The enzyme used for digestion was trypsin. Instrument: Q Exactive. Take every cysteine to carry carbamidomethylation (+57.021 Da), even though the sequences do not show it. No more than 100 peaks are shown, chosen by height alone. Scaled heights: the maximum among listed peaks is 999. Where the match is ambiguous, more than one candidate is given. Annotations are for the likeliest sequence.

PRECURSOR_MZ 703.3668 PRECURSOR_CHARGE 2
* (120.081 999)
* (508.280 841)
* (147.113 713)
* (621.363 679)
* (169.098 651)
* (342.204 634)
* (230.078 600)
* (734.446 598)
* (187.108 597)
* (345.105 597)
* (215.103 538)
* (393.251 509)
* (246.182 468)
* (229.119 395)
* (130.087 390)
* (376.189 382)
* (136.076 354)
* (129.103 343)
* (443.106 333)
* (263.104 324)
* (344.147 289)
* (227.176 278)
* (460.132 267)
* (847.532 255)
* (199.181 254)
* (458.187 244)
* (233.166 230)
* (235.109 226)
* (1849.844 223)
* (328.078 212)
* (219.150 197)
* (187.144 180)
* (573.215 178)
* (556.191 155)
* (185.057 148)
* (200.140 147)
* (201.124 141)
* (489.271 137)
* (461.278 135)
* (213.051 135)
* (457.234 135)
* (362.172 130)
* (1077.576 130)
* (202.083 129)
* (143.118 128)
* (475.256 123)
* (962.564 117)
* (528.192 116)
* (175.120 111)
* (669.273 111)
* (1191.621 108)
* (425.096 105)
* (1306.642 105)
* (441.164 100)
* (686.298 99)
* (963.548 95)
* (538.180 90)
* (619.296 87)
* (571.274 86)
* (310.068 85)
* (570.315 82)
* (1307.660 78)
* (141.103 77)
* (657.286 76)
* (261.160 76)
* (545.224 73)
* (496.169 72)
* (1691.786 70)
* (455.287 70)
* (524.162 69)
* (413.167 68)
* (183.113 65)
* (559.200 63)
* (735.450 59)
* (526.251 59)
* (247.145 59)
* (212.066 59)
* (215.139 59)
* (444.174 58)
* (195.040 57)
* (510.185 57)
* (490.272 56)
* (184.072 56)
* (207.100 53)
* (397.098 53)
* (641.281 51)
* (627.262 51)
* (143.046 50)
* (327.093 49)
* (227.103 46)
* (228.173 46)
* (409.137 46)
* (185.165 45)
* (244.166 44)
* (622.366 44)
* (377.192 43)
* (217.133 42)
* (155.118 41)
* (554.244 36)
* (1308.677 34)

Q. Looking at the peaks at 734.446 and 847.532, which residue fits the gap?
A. Taking the difference yields 113.086, in agreement with leucine or isoleucine (L/I), residue mass 113.084.

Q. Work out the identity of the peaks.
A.
147.113 → y1
246.182 → y2
393.251 → y3
508.280 → y4
621.363 → y5
734.446 → y6
847.532 → y7
962.564 → y8
1077.576 → y9
1191.621 → y10
215.103 → b2
444.174 → b4
559.200 → b5
129.103 → y1-H2O
130.087 → y1-NH3
228.173 → y2-H2O
187.108 → a2
342.204 → internal DLL
344.147 → internal DDL
345.105 → internal DND
362.172 → internal DFV
376.189 → internal IDF
455.287 → internal DLLI
457.234 → internal DDLL
458.187 → internal NDDL
460.132 → internal DNDD
475.256 → internal IDFV
489.271 → internal LIDF
120.081 → imm. F
377.192 → internal IDF M+1
490.272 → internal LIDF M+1
622.366 → y5 M+1
735.450 → y6 M+1

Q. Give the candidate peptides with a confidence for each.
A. VDNDDLLIDFVK
Estimated probability: 99%

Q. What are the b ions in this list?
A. b2, b4 and b5.